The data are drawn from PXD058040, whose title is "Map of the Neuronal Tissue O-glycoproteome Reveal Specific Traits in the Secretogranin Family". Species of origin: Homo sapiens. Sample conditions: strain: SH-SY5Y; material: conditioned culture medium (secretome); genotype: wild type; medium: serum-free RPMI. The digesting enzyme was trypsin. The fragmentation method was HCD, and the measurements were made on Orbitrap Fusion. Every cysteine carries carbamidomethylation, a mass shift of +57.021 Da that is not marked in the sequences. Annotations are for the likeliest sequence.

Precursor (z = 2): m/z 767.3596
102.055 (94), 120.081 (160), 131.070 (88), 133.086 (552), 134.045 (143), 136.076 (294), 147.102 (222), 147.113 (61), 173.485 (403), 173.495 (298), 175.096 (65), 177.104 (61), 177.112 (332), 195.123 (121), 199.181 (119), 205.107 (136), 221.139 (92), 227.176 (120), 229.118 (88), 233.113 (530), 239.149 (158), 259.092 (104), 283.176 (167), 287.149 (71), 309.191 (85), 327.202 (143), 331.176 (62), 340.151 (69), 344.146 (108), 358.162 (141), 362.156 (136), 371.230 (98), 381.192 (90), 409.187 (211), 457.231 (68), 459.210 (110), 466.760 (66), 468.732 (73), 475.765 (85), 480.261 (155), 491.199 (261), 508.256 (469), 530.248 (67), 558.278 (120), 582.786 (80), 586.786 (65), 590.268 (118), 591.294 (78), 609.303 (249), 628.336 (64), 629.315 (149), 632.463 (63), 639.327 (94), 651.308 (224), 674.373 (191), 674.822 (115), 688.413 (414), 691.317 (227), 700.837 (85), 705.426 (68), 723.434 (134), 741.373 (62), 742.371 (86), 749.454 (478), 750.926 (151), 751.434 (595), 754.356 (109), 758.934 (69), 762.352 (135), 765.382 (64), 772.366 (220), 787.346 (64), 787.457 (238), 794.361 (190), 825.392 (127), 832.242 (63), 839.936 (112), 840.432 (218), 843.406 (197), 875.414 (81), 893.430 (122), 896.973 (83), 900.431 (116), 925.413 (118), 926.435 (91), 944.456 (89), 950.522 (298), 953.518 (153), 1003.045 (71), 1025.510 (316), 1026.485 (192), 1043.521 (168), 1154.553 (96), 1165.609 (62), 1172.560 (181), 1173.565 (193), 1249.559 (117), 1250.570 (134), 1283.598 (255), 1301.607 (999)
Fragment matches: y1 +D at 134.05; y2 +V at 233.11; y3 +E at 362.16; y4 +E at 491.20; y5 +V at 590.27; y6 +T at 691.32; y7 +A at 762.35; y8 +Y at 925.41; b4 at 409.19; b5 +V at 508.26; b6 +T at 609.30; b7 +Y at 772.37; b8 +A at 843.41; b9 +T at 944.46; b10 +V at 1043.52; b11 +E at 1172.56; b12 +E at 1301.61; y3-H2O at 344.15; b6-H2O at 591.29; b7-H2O at 754.36; b8-H2O at 825.39; b9-H2O at 926.44; b10-H2O at 1025.51; b11-H2O at 1154.55; b12-H2O at 1283.60; a2 at 177.10; a4 at 381.19; a5 at 480.26; int(VEE-H2O) at 340.15; int(VEE) at 358.16; int(VEEV) at 457.23; int(TVEE) at 459.21; immonium E at 102.06; immonium F at 120.08; immonium Y at 136.08; b11 isotope at 1173.57
Putative IDs: {"GFGFVTYATVEEVD": 0.99}
Molecular formula: C71H100N14O24 | Monoisotopic mass: 1532.7035 Da | Precursor error: +0.8 ppm | Explained intensity: 42% | Bond coverage: 10 of 13 | Precursor neutral mass: 1532.705 Da | Termini: one end was not made by the enzyme | Stretches of unproven order: G1-F4